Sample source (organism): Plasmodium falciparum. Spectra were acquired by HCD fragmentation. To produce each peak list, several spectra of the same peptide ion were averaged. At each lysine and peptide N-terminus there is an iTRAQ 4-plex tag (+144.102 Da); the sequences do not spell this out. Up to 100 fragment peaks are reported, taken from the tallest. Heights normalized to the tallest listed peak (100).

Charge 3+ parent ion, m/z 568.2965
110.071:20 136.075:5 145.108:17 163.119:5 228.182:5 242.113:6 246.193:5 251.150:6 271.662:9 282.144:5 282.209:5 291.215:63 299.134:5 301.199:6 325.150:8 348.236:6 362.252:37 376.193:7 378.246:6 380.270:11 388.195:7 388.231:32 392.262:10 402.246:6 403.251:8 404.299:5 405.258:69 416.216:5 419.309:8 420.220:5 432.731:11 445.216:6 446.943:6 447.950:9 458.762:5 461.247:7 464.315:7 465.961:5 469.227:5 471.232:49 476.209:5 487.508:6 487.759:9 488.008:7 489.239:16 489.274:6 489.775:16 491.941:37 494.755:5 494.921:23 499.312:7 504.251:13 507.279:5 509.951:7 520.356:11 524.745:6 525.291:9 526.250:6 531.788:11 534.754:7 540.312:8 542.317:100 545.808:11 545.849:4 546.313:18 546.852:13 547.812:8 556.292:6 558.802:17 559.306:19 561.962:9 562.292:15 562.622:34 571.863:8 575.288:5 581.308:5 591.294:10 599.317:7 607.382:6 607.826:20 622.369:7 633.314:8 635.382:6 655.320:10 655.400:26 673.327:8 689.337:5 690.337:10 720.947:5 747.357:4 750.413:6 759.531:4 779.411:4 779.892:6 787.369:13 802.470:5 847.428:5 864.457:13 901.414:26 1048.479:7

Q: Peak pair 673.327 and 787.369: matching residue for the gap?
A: The spacing comes out at 114.042. That corresponds to asparagine (N), residue mass 114.043.

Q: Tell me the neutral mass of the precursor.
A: Subtract 1.00728 from the m/z and multiply the result by 3: 1701.868 Da.

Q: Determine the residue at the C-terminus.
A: K (lysine).

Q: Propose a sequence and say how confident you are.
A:
1) ENTPSNNFIHNK: high

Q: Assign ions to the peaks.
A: 110.071 [imm H] | 145.108 [intact tag] | 251.150 [int(IH)] | 271.662 [y(3)++] | 291.215 [y(1)] | 299.134 [int(PSN)] | 388.195 [b(2)] | 388.231 [y(2)-NH3] | 405.258 [y(2)] | 458.762 [y(6)++] | 461.247 [a(3)] | 471.232 [b(3)-H2O] | 489.239 [b(3)] | 525.291 [y(3)-NH3] | 542.317 [y(3)] | 562.292 [precursor-H2O+++] | 562.622 [precursor-NH3+++] | 599.317 [y(9)-NH3++] | 607.826 [y(9)++] | 655.320 [b(5)-H2O] | 655.400 [y(4)] | 673.327 [b(5)] | 787.369 [b(6)] | 802.470 [y(5)] | 901.414 [b(7)] | 1048.479 [b(8)]